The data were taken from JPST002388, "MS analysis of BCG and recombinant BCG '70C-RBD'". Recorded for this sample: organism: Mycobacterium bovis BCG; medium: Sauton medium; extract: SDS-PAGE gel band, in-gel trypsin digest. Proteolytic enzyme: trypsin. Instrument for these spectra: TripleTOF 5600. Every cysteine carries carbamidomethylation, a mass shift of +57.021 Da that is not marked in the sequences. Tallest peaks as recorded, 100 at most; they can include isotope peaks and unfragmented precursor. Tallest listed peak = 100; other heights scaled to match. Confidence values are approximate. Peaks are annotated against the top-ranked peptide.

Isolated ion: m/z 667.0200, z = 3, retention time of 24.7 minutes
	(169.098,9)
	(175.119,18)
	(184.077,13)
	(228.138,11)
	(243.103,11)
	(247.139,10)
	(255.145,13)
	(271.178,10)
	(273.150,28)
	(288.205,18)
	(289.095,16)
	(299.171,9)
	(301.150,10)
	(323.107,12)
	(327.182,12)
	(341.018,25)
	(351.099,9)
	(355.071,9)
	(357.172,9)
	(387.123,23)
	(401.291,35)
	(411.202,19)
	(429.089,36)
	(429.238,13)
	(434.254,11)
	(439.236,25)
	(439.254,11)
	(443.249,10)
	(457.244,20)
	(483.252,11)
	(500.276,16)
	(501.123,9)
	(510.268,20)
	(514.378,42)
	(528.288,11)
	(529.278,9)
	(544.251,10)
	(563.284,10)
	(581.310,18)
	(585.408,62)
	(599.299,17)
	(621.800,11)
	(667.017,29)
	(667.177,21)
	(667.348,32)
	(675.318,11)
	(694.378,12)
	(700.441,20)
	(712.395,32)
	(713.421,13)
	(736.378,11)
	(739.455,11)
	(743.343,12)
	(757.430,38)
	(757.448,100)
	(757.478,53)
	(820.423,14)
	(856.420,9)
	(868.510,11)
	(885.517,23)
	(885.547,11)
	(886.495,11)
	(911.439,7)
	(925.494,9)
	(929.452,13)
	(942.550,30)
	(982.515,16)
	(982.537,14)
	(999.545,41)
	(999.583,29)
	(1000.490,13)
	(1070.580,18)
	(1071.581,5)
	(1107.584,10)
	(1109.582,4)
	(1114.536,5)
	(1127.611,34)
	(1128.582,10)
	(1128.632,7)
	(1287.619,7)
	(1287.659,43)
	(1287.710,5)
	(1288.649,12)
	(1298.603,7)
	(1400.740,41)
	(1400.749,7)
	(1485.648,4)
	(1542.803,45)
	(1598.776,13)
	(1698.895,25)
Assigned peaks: 175.119 [y1], 288.205 [y2], 401.291 [y3], 514.378 [y4], 585.408 [y5], 700.441 [y6], 757.448 [y7], 885.517 [y8], 942.550 [y9], 999.545 [y10], 500.276 [y10 2+], 1070.580 [y11], 1127.611 [y12], 1287.659 [y13], 1400.740 [y14], 736.378 [y15 2+], 1542.803 [y16], 1698.895 [y18], 301.150 [b4], 457.244 [b6], 528.288 [b7], 712.395 [b9], 929.452 [b11], 1000.490 [b12], 1114.536 [b14], 1485.648 [b18], 1598.776 [b19], 271.178 [y2-NH3], 739.455 [y7-H2O], 434.254 [y8-H2O 2+], 925.494 [y9-NH3], 982.537 [y10-NH3], 439.236 [b6-H2O], 510.268 [b7-H2O], 581.310 [b8-H2O], 694.378 [b9-H2O], 911.439 [b11-H2O], 667.017 [precursor 3+], 289.095 [internal CGA], 299.171 [internal GVAA], 667.348 [precursor 3+ M+1], 1071.581 [y11 M+1]
Top hit: GSGVGVAALCGAGGQGDALILR (confidence 0.99)
Modified residues: only the fixed ones | Formula: C83H143N27O28S | Precursor error: +3.3 ppm | Bonds covered: 17 of 21 | Stretches of unproven order: G1-V4, G5-V6